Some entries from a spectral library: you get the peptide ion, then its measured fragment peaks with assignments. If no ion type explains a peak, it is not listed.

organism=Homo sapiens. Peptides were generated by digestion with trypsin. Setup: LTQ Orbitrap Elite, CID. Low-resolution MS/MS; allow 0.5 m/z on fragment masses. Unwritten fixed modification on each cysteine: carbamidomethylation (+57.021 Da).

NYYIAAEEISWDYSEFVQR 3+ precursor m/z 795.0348
549.5	43	y4
554.3	31	b4
625.3	28	b5
678.7	33	y5
696.5	29	b6
765.6	100	y6
766.7	49	y6 13C
928.7	30	y7
971.9	34	y16^2
1041.1	52	b17^2
1043.6	35	y8
1053.7	56	y17^2
1067.8	47	b9
1455.9	25	b12
Assignment confidence: near certain, 99%